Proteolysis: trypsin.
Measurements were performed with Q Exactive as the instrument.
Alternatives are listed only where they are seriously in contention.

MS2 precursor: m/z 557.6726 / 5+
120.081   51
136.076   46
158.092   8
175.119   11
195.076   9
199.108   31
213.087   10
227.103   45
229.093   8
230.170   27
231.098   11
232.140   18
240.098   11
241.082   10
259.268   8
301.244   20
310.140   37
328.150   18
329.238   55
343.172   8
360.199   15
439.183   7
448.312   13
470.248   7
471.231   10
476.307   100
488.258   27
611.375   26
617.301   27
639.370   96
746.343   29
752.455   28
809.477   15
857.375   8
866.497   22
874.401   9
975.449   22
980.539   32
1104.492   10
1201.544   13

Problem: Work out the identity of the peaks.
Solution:
175.119 y1
232.140 y2
360.199 y3
488.258 y4
617.301 y5
746.343 y6
874.401 y7
975.449 y8
1104.492 y9
1201.544 y10
329.238 b1
476.307 b2
639.370 b3
752.455 b4
809.477 b5
866.497 b6
980.539 b7
158.092 y1-NH3
343.172 y3-NH3
470.248 y4-H2O
471.231 y4-NH3
857.375 y7-NH3
301.244 a1
448.312 a2
611.375 a3
199.108 internal-PE-CO
213.087 internal-ET-H2O
227.103 internal-PE
229.093 internal-GGN
231.098 internal-ET
310.140 internal-PET-H2O
328.150 internal-PET
120.081 imm. F
136.076 imm. Y
230.170 intact tag

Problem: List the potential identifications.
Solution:
  (+229.16)-VFYLGGNPETEFPETQEEQQGR [99%]

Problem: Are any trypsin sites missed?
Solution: No, none.